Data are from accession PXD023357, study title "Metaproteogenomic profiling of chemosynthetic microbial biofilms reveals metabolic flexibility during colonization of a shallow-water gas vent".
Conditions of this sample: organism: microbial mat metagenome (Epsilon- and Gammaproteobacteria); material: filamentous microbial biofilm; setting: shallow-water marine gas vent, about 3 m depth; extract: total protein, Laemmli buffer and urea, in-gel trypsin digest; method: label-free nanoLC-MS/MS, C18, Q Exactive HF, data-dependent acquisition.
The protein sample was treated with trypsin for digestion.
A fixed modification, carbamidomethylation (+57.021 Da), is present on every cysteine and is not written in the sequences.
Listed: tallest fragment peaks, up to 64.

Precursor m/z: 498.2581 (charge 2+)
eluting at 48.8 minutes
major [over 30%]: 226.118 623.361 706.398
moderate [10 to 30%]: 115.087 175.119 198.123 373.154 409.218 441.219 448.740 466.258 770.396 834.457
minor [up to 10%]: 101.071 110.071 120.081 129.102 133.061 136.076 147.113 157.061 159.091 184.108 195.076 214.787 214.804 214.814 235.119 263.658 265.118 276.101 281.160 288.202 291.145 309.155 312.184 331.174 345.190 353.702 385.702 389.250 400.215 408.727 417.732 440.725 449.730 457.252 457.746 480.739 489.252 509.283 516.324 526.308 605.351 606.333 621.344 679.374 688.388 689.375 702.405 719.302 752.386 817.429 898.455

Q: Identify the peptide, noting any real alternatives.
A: PQM[Oxidation]PHTLR
Conf.: 99%
Alternative assignments: -

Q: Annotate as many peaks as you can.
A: 175.119 y1, 288.202 y2, 389.250 y3, 526.308 y4, 263.658 y4(2+), 623.361 y5, 312.184 y5(2+), 770.396 y6, 385.702 y6(2+), 898.455 y7, 449.730 y7(2+), 226.118 b2, 373.154 b3, 509.283 y4-NH3, 605.351 y5-H2O, 606.333 y5-NH3, 706.398 y6-CH4SO, 752.386 y6-H2O, 353.702 y6-CH4SO(2+), 834.457 y7-CH4SO, 417.732 y7-CH4SO(2+), 440.725 y7-H2O(2+), 441.219 y7-NH3(2+), 309.155 b3-CH4SO, 198.123 a2, 466.258 parent-CH4SO(2+), 489.252 parent-H2O(2+), 235.119 int PH, 276.101 int QM[Oxidation], 101.071 Imm-Q, 110.071 Imm-H

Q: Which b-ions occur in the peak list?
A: b2 and b3.

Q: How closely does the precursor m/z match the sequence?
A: The calculated value is m/z 498.2582, and the resulting error is -0.2 ppm.

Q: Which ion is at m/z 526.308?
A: m/z 526.308 is y4: the last 4 residues (HTLR), charge 1+.

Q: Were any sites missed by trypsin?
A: Missed cleavages: none.